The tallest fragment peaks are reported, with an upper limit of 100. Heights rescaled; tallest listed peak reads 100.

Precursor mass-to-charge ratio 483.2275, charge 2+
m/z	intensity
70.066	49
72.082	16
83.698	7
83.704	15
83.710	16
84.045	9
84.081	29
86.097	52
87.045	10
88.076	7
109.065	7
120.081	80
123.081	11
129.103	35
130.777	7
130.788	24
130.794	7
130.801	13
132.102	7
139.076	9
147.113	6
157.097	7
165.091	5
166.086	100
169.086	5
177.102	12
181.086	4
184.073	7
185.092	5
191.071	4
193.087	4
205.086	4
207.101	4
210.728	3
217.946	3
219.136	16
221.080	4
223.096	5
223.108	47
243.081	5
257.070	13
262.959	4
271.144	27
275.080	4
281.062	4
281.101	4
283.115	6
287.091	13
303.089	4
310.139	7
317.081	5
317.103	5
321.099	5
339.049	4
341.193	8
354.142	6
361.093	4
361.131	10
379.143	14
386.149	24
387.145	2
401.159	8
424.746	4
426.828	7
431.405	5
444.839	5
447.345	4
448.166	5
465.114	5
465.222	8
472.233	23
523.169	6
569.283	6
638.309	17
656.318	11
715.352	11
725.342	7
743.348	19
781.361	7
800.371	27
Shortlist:
1) SPRMPSSGF: 99%
Modifications: none
Monoisotopic mass: 964.4437 Da
Mass error: -3.3 ppm
Bonds covered: 7 of 8
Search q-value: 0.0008
Protein: BRISC complex subunit Abraxas 2 (ABRAXAS2, Q15018)
Measured neutral mass: 964.440 Da
Stretches of unproven order: S1-P2
Fragment ions:
166.086,y1
223.108,y2
310.139,y3
781.361,y7
185.092,b2
341.193,b3
472.233,b4
569.283,b5
656.318,b6
743.348,b7
800.371,b8
638.309,b6-H2O
725.342,b7-H2O
157.097,a2
715.352,a7
70.066,imm(P)
120.081,imm(F)

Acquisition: Sample source (organism): Homo sapiens. Recorded for this sample: material: leukemic blasts; clinical group: acute myeloid leukemia; extract: MHC class I peptides. The analysis was done without digesting the sample with a protease. Acquisition was done on Q Exactive HF.